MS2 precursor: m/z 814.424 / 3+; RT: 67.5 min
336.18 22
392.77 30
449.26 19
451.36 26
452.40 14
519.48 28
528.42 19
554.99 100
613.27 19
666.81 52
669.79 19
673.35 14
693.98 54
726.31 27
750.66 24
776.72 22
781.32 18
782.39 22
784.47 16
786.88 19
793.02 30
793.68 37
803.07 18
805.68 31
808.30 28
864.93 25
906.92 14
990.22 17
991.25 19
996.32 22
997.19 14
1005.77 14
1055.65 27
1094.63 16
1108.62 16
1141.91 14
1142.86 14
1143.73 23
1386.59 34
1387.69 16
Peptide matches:
1) [TMTpro]-DHNLLGTPGEITSEELQQR	99%
Modified residues: a TMTpro tag on the N-terminus
Theoretical neutral mass: 2440.2519 Da
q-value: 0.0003
Protein: E3 ubiquitin-protein ligase RNF6 (RNF6, Q9Y252)
Location: 57-75
Taxon: Homo sapiens
Precursor neutral mass: 2440.250 Da
Matched peaks:
ion	m/z
b3^2+	336.18
b4^2+	392.77
b5^2+	449.26
b7^2+	528.42
b10^2+	669.79
y5	673.35
y12^2+	693.98
b11^2+	726.31
b12^2+	776.72
b4	784.47
b7	1055.65
y12	1386.59
y12 13C	1387.69

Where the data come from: The biological source of the sample is Homo sapiens. Conditions of this sample: material: cultured cells; health: pancreatic ductal adenocarcinoma (KRAS mutant); extract: total peptides (global proteome); multiplexed conditions: SCH772984 1 uM vs vehicle (DMSO), 1 h and 24 h; fraction: 8. The protease here was trypsin. Data were collected with CID fragmentation on Orbitrap Fusion Lumos. The fragment scans are low resolution (about ±0.5 m/z).